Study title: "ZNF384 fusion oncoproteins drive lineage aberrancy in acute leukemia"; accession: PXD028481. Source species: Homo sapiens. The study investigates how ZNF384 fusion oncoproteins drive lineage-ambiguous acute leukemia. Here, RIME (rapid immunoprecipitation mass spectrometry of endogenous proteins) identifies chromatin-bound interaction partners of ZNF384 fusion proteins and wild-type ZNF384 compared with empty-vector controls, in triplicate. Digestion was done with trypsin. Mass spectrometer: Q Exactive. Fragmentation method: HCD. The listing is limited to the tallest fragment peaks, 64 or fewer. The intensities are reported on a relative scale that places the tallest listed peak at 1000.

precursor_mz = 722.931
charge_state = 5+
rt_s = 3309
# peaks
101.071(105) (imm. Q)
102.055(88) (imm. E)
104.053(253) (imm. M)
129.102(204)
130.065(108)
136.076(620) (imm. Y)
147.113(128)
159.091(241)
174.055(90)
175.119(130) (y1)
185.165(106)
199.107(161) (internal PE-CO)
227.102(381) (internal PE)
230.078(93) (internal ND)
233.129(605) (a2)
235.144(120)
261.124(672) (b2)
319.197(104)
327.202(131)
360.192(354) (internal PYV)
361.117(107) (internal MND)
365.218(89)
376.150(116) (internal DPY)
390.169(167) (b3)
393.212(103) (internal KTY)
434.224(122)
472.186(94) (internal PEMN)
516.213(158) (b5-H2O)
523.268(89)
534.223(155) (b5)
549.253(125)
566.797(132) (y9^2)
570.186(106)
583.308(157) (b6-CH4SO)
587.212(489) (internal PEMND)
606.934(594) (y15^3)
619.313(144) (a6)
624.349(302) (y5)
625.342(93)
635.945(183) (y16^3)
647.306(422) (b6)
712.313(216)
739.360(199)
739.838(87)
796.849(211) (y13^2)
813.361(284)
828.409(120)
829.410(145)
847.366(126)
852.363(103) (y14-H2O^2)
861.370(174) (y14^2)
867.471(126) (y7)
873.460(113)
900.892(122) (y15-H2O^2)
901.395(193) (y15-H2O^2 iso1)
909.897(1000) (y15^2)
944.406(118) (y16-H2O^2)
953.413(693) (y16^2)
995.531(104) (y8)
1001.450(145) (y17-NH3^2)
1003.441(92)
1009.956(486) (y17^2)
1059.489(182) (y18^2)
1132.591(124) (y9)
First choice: M(ox)LESGLPEMNDPYVLSPEDDDDHQKDGKTYR
Estimated confidence: 90%
Alternative assignments: none in contention
Modified residues: oxidation on M1 | Calculated monoisotopic mass: 3609.5876 Da | Cleavages seen: 15 of 30 | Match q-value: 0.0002 | Protein match: Zinc finger protein 384 (ZNF384, Q8TF68) | Location: 199-229 | Neutral mass: 3609.619 Da | Order not fixed by the main ion series: M1-L2, S4-G5, P7-Y13, K25-D26, G27-Y30